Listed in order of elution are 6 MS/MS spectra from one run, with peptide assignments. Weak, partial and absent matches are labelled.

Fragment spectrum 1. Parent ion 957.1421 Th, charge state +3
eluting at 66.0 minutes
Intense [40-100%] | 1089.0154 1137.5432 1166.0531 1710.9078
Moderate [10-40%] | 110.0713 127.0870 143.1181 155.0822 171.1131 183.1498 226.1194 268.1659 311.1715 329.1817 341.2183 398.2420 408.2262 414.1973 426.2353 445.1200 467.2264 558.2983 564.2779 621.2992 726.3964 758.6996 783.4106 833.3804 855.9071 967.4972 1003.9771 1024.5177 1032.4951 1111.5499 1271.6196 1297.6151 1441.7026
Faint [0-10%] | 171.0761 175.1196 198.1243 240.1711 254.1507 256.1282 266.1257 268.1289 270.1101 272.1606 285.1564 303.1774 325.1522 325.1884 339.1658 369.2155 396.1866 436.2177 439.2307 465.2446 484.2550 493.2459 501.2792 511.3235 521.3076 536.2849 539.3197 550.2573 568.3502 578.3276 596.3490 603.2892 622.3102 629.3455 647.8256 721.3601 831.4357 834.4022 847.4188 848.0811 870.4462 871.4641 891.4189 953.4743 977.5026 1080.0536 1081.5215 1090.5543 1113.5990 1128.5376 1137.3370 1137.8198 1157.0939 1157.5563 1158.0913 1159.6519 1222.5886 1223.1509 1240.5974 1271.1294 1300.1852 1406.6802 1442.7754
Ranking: unknown
Observed mass: 2868.404 Da

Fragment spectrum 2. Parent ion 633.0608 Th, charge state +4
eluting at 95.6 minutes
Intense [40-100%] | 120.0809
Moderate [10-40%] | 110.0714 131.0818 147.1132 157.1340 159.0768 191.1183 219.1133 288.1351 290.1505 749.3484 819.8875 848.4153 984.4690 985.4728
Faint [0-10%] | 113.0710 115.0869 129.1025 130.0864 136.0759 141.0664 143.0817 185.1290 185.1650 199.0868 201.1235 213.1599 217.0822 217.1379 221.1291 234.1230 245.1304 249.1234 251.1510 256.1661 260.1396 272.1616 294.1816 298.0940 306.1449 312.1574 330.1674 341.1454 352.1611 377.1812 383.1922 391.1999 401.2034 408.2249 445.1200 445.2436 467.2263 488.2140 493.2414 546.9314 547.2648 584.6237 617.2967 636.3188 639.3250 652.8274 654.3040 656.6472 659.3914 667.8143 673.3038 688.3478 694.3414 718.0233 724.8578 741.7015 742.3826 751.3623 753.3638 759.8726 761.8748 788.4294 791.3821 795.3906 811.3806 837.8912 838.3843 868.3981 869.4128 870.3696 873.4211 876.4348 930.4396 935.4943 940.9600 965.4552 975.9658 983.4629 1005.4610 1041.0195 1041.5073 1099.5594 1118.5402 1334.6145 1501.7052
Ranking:
* GTFAALSELHC[+57.0215]DKLHVDPENFK picked at isotope +1	75%
Observed mass: 2528.214 Da (M+1 peak)
Interpreted peaks: 110.0714 = Imm-H; 115.0869 = int AA-CO; 120.0809 = Imm-F; 129.1025 = y1-H2O; 130.0864 = y1-NH3; 131.0818 = a2; 141.0664 = b2-H2O; 143.0817 = int AA; 147.1132 = y1; 157.1340 = int AL-CO; 159.0768 = b2; 185.1290 = int AL; 191.1183 = int FA-CO; 201.1235 = int LS; 217.0822 = int SE; 219.1133 = int FA; 221.1291 = int TF-CO; 249.1234 = int TF; 251.1510 = int LH; 256.1661 = int AAL; 272.1616 = int ALS; 288.1351 = b3-H2O; 290.1505 = int FAA; 294.1816 = y2; 298.0940 = int HC[+57.0215]; 306.1449 = b3; 312.1574 = int VDP; 330.1674 = int LSE; 341.1454 = int PEN; 352.1611 = int HVD; 377.1812 = b4; 391.1999 = y3-NH3; 401.2034 = int ALSE; 408.2249 = y3; 467.2263 = int SELH; 488.2140 = int PENF; 493.2414 = y8 2+; 546.9314 = y13 3+; 547.2648 = y13 3+ M+1; 584.6237 = y14 3+; 617.2967 = y5-NH3; 656.6472 = y16 3+; 694.3414 = y17 3+; 718.0233 = y18 3+; 741.7015 = y19 3+; 749.3484 = y6; 751.3623 = y12 2+; 811.3806 = y13-NH3 2+; 819.8875 = y13 2+; 848.4153 = y7; 876.4348 = y14 2+; 940.9600 = y15 2+; 975.9658 = y16-NH3 2+; 984.4690 = y16 2+; 985.4728 = y8; 1041.0195 = y17 2+; 1041.5073 = y17 2+ M+1; 1501.7052 = y12

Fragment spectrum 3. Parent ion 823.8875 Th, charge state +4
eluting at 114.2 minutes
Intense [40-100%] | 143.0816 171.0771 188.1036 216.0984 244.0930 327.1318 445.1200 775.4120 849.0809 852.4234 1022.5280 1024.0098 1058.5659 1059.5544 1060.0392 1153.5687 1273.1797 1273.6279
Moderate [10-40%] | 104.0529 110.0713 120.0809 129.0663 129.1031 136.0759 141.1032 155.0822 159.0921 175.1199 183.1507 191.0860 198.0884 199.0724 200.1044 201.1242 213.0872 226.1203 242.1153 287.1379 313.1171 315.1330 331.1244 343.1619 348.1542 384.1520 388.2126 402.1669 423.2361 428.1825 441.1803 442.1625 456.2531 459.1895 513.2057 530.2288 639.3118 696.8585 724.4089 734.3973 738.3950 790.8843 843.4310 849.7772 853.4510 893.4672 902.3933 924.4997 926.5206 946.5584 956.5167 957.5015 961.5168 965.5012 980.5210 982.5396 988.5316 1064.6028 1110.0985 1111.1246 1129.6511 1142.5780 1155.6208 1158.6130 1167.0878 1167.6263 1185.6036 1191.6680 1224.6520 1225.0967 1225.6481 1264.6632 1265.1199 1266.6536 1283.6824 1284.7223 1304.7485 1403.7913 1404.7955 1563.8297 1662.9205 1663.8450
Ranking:
* NTDQASMPDNTAAQK[+57.0215]VC[+57.0215]HLMGINVTDFTR	65%
* NTDQASMPDNTAAQKVC[+57.0215]H[+57.0215]LMGINVTDFTR	5%
Observed mass: 3291.521 Da
Interpreted peaks for the leading candidate: 104.0529 = Imm-M; 110.0713 = Imm-H; 120.0809 = Imm-F; 175.1199 = y1; 188.1036 = a2; 198.0884 = b2-H2O; 199.0724 = b2-NH3; 216.0984 = b2; 287.1379 = int QAS; 313.1171 = b3-H2O; 315.1330 = int DQA; 327.1318 = int PDN; 331.1244 = b3; 402.1669 = int DQAS; 423.2361 = y3; 428.1825 = int PDNT; 441.1803 = b4-H2O; 442.1625 = b4-NH3; 456.2531 = int AAQK[+57.0215]; 459.1895 = b4; 513.2057 = b5-NH3; 530.2288 = b5; 639.3118 = y5; 738.3950 = y6; 849.0809 = y22 3+; 852.4234 = y7; 965.5012 = y8; 1022.5280 = y9; 1024.0098 = y17 2+; 1059.5544 = y18 2+; 1060.0392 = y18 2+ M+1; 1153.5687 = y10; 1167.0878 = y20 2+; 1266.6536 = y11

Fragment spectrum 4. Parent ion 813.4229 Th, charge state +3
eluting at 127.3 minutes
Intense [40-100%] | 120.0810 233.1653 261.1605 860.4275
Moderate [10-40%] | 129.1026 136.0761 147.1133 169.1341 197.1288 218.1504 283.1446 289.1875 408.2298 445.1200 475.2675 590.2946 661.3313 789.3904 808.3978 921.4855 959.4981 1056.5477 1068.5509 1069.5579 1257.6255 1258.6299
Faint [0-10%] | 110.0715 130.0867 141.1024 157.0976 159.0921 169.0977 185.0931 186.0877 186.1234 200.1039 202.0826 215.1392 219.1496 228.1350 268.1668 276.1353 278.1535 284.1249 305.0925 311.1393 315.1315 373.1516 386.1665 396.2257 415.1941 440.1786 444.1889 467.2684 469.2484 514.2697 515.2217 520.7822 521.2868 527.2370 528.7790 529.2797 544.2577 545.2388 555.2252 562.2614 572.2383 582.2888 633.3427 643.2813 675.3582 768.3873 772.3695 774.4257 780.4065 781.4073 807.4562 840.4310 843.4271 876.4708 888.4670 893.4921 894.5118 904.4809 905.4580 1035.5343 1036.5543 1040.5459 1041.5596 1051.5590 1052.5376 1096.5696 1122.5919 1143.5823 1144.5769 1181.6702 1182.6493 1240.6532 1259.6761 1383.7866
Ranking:
* FLFVDK[+57.0215]NFINSPVAQADWAAK	70%
Observed mass: 2437.247 Da
Interpreted peaks: 120.0810 = Imm-F; 129.1026 = y1-H2O; 130.0867 = y1-NH3; 147.1133 = y1; 157.0976 = int SP-CO; 159.0921 = Imm-W; 169.1341 = int PV-CO; 185.0931 = int SP; 197.1288 = int PV; 200.1039 = int AQ; 202.0826 = int NS; 218.1504 = y2; 228.1350 = int IN; 233.1653 = a2; 261.1605 = b2; 268.1668 = int PVA; 289.1875 = y3; 315.1315 = int QAD; 373.1516 = int ADW; 386.1665 = int AQAD; 396.2257 = int PVAQ; 408.2298 = b3; 415.1941 = int DK[+57.0215]N; 444.1889 = int ADWA; 467.2684 = int PVAQA; 475.2675 = y4; 514.2697 = int VDK[+57.0215]N; 528.7790 = y10 2+; 529.2797 = y10 2+ M+1; 562.2614 = int DK[+57.0215]NF; 582.2888 = int PVAQAD; 590.2946 = y5; 661.3313 = y6; 772.3695 = y7-NH3; 781.4073 = b13-NH3 2+; 789.3904 = y7; 860.4275 = y8; 893.4921 = a7; 921.4855 = b7; 959.4981 = y9; 1040.5459 = a8; 1041.5596 = a8 M+1; 1056.5477 = y10; 1068.5509 = b8; 1069.5579 = b8 M+1; 1143.5823 = y11; 1144.5769 = y11 M+1; 1257.6255 = y12; 1258.6299 = y12 M+1

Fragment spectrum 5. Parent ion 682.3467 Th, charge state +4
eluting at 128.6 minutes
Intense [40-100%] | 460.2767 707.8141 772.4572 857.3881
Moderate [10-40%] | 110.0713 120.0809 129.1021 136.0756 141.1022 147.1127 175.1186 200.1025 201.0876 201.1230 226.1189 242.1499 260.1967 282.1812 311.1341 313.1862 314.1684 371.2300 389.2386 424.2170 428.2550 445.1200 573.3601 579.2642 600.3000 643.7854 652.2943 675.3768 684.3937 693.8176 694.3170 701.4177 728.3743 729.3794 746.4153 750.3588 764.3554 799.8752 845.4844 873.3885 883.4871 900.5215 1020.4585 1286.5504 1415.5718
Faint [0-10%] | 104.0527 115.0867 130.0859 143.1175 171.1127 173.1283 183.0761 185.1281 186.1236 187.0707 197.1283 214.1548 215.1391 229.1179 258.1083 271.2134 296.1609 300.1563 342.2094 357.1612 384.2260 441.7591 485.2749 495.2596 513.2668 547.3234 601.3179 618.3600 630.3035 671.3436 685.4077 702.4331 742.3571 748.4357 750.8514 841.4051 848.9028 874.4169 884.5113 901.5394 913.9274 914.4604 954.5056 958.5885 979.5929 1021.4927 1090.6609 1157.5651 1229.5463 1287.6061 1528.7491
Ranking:
* K[+57.0215]LEGDASDFHEQIADLQAQIAELK	75%
Observed mass: 2725.358 Da
Interpreted peaks: 110.0713 = Imm-H; 120.0809 = Imm-F; 129.1021 = y1-H2O; 130.0859 = y1-NH3; 141.1022 = b2-H2O 2+; 147.1127 = y1; 183.0761 = int AE-H2O; 185.1281 = int IA; 187.0707 = int EG; 200.1025 = int QA; 201.0876 = int AE; 201.1230 = int DL-CO; 214.1548 = int QI-CO; 229.1179 = int DL; 242.1499 = int QI; 258.1083 = int EQ; 260.1967 = y2; 271.2134 = a2; 282.1812 = b2-NH3; 296.1609 = int IAE-H2O; 300.1563 = int LEG; 313.1862 = int QIA; 314.1684 = int IAE; 342.2094 = y6-H2O 2+; 371.2300 = y3-H2O; 384.2260 = int AQIA; 389.2386 = y3; 428.2550 = b3; 441.7591 = y8-H2O 2+; 460.2767 = y4; 485.2749 = b4; 573.3601 = y5; 579.2642 = b10 2+; 600.3000 = b5; 643.7854 = b11 2+; 671.3436 = b6; 684.3937 = y6-NH3; 685.4077 = y6-NH3 M+1; 701.4177 = y6; 702.4331 = y6 M+1; 707.8141 = b12 2+; 764.3554 = b13 2+; 772.4572 = y7; 799.8752 = b14 2+; 857.3881 = b15 2+; 873.3885 = b8; 883.4871 = y8-NH3; 900.5215 = y8; 901.5394 = y8 M+1; 913.9274 = b16 2+; 1020.4585 = b9; 1286.5504 = b11

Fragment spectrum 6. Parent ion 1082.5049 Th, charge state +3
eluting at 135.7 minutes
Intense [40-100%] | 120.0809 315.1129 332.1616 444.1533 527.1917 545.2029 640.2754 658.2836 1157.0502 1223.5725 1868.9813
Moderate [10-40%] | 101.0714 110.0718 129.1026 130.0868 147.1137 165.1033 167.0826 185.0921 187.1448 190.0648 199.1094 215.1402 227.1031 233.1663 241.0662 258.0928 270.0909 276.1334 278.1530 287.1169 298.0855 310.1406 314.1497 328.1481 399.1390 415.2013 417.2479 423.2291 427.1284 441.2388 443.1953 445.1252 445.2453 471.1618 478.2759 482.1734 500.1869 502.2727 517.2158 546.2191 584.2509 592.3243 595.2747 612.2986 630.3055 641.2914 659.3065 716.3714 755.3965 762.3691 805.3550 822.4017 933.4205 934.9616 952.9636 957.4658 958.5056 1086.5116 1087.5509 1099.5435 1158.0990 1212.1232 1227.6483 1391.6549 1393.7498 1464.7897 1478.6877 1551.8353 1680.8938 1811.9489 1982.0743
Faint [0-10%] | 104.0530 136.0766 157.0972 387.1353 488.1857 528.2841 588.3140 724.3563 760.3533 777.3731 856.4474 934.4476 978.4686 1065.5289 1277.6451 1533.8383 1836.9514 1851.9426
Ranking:
* [+57.0215]-C[+57.0215]PETLFQPSFIGMESAGIHETTYNSIMK	35%
* C[+57.0215]PE[+57.0215]TLFQPSFIGMESAGIHETTYNSIMK	35%
Observed mass: 3244.493 Da
Interpreted peaks for the leading candidate: 101.0714 = Imm-Q; 104.0530 = Imm-M; 110.0718 = Imm-H; 120.0809 = Imm-F; 129.1026 = y1-H2O; 130.0868 = y1-NH3; 136.0766 = Imm-Y; 147.1137 = y1; 157.0972 = int PS-CO; 167.0826 = int PS-H2O; 185.0921 = int PS; 187.1448 = int TL-CO; 190.0648 = a1; 199.1094 = int PE-CO; 215.1402 = int TL; 227.1031 = int PE; 276.1334 = int FQ; 278.1530 = y2; 287.1169 = a2; 310.1406 = int PET-H2O; 314.1497 = int PSF-H2O; 315.1129 = b2; 328.1481 = int PET; 332.1616 = int PSF; 441.2388 = int PETL; 444.1533 = b3; 445.2453 = int PSFI; 478.2759 = y4; 502.2727 = int PSFIG; 517.2158 = a4; 527.1917 = b4-H2O; 545.2029 = b4; 592.3243 = y5; 612.2986 = y10 2+; 640.2754 = b5-H2O; 658.2836 = b5; 716.3714 = int PETLFQ; 724.3563 = y13-NH3 2+; 755.3965 = y6; 805.3550 = b6; 856.4474 = y7; 933.4205 = b7; 934.9616 = y17 2+; 957.4658 = y8; 1086.5116 = y9; 1099.5435 = y20-H2O 2+; 1157.0502 = y21 2+; 1223.5725 = y10

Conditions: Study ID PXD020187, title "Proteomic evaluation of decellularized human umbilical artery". Source organism: Homo sapiens. Proteomic characterisation of human umbilical arteries before and after a detergent-based decellularization protocol, to judge preservation of extracellular matrix and cytoskeletal proteins for small diameter vascular grafts. Native (n=5) and decellularized (n=5) arteries were compared by label-free LC-MS/MS. Conditions of this sample: material: umbilical artery; treatment: decellularized (CHAPS then SDS detergent). Digestion: trypsin. MS/MS on LTQ, fragmentation by HCD.